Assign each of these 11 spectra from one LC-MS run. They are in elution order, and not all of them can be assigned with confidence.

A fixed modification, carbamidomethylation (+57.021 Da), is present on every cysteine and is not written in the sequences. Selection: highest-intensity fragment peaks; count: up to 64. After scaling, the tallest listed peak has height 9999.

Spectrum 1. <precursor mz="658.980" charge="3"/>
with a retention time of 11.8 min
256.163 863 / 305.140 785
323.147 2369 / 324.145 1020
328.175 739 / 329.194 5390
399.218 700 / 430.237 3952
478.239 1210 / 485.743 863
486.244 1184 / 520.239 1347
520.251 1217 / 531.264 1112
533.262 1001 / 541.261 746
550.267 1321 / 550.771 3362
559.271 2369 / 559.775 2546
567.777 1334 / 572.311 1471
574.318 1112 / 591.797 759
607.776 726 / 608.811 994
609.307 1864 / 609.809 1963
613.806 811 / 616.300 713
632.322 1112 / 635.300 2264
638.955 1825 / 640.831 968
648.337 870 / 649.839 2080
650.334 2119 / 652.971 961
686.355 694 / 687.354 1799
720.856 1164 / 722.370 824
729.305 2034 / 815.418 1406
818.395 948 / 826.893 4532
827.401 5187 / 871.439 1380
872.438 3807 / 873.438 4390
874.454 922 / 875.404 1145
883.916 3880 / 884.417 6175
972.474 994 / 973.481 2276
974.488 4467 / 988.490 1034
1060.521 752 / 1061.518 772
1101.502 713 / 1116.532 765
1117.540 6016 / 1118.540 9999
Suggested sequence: unidentified

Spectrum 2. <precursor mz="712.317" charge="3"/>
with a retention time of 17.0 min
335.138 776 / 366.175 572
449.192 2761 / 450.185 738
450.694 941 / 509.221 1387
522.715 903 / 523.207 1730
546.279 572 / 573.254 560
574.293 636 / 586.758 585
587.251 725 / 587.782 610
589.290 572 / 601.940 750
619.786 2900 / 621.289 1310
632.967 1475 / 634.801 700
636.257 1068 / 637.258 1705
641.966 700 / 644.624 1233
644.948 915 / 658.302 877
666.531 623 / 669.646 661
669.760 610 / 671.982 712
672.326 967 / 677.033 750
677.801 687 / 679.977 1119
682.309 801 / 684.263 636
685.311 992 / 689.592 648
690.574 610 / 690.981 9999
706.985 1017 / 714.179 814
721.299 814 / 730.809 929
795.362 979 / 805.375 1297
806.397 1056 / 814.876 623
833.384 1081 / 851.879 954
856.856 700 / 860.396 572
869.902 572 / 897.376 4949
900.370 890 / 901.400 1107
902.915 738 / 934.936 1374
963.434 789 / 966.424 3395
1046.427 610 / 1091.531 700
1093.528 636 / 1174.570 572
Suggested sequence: GFEVDKETGKM[+15.9949]PYESMDR, 85%
Elemental formula: C90H139N23O33S2
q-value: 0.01
Order not fixed by the main ion series: G1-E3, D5-E7, T8-G9, P12-Y13, E14-R18
Peak labels: 449.192 (y7²⁺) | 522.715 (y8²⁺) | 546.279 (b10²⁺) | 586.758 (y9²⁺) | 619.786 (b11²⁺) | 637.258 (y5) | 690.981 (precursor-CH4SO³⁺) | 721.299 (y12-H2O²⁺) | 805.375 (b7) | 851.879 (y14²⁺) | 897.376 (y7) | 901.400 (y15²⁺) | 963.434 (b9) | 1091.531 (b10) | 1174.570 (b11-CH4SO)

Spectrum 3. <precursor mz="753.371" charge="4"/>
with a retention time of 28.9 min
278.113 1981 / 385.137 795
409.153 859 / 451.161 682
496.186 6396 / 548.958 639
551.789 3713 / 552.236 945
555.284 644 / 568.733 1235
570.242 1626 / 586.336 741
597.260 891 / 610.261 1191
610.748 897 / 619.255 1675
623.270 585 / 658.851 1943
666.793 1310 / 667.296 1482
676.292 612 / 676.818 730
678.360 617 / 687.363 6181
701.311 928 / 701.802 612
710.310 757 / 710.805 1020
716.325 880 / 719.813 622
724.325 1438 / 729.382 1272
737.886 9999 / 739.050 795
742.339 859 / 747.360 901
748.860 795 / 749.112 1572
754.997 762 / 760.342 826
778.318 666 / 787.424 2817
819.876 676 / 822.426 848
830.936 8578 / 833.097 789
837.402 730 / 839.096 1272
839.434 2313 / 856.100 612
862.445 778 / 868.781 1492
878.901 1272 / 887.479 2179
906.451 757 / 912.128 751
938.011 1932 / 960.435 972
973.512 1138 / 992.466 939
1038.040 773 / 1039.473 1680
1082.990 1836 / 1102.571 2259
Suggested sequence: unassigned

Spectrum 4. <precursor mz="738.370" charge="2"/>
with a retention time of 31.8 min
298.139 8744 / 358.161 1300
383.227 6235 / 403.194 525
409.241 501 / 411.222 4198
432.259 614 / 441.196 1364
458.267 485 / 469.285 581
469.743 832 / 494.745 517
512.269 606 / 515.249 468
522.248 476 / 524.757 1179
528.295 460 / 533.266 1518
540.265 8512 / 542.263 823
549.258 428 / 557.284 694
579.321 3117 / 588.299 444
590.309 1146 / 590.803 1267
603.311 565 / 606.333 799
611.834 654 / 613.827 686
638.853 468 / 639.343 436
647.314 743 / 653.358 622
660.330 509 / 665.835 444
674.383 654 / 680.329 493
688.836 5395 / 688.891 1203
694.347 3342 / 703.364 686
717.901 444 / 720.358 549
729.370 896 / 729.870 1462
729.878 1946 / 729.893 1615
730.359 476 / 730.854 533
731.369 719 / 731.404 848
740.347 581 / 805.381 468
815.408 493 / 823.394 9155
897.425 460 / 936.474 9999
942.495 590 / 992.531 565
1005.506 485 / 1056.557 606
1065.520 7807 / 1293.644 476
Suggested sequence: unassigned

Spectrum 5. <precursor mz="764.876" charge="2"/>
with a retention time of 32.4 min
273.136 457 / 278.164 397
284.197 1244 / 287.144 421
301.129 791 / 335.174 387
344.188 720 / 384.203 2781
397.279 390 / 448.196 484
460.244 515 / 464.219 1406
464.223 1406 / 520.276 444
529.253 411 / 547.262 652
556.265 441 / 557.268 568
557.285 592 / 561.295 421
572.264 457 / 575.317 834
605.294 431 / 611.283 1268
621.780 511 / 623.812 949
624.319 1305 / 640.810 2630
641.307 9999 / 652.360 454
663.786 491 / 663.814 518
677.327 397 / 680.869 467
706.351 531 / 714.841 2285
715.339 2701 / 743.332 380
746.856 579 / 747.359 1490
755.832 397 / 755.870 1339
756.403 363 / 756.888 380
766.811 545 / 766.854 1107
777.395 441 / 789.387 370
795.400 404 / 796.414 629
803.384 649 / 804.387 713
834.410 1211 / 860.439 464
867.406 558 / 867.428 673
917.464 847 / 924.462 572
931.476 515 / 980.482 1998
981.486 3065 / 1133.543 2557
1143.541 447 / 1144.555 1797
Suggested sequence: [-17.0265]-QDISELIDSELQR, 50%
Peak labels: 747.359 (y6) | 755.870 (precursor-H2O²⁺) | 860.439 (y7)
Apparently also in the isolation window: VFHYGQAIFEGMK, charge 2, m/z 763.87; its peaks: 335.174 (y3) | 384.203 (b3) | 464.219 (y4) | 547.262 (b4) | 611.283 (y5) | 803.384 (b7) | 980.482 (y9)

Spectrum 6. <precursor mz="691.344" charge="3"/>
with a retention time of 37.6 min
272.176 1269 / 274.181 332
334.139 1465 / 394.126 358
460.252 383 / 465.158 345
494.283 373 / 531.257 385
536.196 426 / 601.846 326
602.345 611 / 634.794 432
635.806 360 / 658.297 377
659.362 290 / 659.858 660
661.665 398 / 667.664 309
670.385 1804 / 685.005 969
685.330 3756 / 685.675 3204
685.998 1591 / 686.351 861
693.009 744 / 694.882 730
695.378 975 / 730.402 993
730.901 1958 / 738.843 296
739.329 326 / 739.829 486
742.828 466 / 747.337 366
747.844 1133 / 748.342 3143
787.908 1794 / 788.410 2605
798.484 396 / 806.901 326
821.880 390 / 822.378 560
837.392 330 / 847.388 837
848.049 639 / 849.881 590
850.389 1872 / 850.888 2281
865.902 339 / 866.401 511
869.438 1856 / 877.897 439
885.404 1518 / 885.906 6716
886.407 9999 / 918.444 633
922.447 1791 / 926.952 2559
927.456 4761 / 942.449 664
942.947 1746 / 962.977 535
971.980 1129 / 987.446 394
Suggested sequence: unidentified

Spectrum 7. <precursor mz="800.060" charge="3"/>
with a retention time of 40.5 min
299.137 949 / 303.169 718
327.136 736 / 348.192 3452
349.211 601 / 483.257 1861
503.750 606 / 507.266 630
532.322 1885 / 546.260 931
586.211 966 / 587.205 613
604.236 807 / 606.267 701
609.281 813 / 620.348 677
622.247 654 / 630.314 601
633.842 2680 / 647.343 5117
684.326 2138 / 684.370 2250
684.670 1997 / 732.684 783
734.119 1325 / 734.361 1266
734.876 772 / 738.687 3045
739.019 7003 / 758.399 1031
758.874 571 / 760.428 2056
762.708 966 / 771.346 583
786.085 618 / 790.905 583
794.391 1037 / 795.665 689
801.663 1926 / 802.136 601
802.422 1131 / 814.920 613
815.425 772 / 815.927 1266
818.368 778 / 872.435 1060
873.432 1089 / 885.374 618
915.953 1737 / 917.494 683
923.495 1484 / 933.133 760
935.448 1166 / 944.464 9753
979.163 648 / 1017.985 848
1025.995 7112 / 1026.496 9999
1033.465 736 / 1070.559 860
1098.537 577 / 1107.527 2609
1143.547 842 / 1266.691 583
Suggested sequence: no reliable match

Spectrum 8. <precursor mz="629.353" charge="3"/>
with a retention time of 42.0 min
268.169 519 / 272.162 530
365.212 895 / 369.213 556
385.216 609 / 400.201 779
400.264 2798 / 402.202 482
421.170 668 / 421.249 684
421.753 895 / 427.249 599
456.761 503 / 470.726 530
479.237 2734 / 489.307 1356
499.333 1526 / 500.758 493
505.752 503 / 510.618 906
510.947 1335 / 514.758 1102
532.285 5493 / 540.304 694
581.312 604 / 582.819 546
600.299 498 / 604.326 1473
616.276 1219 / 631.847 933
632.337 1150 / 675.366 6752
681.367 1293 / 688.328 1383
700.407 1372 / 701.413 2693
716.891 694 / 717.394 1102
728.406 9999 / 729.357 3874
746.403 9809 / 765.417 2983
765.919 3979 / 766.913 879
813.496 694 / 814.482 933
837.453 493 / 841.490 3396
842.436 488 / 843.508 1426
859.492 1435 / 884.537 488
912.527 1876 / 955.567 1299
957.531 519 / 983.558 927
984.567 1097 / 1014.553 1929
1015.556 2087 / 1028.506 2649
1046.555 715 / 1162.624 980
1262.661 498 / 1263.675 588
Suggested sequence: not identified
Several fragments fit a peptide of similar m/z: RLDFPVLAAPAVTFGDITEVPKR, charge 4, m/z 628.85; its peaks: 385.216 (b3) | 400.264 (y3) | 499.333 (y4) | 532.285 (b4) | 728.406 (b6) | 841.490 (b7) | 912.527 (b8) | 957.531 (y8) | 1014.553 (y9)

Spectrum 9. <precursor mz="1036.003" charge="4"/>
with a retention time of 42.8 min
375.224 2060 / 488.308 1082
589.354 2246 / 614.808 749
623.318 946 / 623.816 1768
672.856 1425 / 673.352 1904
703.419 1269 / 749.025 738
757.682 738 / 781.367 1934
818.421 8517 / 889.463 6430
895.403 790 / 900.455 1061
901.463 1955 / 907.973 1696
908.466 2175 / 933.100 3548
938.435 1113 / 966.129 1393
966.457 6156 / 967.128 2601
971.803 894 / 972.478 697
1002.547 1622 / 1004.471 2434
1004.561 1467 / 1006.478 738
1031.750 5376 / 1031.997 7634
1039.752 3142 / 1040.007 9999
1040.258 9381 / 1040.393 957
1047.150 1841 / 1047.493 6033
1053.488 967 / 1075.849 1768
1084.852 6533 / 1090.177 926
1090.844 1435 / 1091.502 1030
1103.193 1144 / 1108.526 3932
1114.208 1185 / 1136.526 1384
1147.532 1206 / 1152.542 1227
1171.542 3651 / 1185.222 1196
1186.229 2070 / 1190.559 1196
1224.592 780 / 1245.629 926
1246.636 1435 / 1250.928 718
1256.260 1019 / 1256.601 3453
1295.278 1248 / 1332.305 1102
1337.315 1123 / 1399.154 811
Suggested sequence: unknown

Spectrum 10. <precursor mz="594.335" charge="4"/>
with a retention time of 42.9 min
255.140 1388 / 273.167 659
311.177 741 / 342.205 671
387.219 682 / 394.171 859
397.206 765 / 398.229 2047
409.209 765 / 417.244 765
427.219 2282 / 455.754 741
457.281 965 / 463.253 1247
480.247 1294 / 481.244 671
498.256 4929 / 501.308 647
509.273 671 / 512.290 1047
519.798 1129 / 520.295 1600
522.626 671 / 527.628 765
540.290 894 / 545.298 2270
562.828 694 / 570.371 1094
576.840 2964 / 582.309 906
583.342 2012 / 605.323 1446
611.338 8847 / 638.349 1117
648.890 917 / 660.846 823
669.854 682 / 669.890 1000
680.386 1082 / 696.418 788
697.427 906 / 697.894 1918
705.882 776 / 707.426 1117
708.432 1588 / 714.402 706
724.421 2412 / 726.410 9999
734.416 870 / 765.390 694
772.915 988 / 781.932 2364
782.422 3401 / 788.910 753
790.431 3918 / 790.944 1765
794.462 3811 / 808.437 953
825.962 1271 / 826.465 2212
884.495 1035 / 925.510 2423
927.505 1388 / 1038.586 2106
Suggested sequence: no confident match

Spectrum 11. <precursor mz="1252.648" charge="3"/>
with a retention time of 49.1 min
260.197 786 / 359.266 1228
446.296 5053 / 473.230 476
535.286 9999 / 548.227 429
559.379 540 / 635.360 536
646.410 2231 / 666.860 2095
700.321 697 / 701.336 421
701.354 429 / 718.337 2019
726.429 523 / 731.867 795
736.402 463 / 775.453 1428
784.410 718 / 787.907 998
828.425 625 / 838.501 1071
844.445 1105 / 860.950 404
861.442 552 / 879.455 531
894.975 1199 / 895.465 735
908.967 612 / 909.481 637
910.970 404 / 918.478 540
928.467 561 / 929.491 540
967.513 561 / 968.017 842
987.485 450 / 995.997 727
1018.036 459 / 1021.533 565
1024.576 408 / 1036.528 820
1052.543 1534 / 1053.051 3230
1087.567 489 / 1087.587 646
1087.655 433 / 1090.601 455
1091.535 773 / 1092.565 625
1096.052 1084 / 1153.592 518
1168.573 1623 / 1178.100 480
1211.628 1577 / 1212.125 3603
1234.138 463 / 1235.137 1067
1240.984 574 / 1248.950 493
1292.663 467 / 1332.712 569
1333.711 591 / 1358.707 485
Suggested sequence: unidentified
Several fragments fit a peptide of similar m/z: GVGSTAGSTPLYVVDGILTSDISYLSNSDIESISVLK, charge 3, m/z 1253.31; its peaks: 260.197 (y2) | 359.266 (y3) | 446.296 (y4) | 559.379 (y5) | 646.410 (y6) | 718.337 (b9) | 775.453 (y7) | 928.467 (b11) | 1090.601 (y10) | 1091.535 (b12)

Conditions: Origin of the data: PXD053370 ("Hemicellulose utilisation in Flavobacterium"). The origin of the sample is Flavobacterium sp. F52. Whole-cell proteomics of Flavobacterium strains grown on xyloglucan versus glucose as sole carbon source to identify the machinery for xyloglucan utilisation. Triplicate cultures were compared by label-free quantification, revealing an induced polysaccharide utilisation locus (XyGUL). Sample conditions: strain: DSM2064 (UW101); material: whole cells; medium: minimal A medium with xyloglucan. Proteolysis was carried out with trypsin. Spectra from Orbitrap Fusion.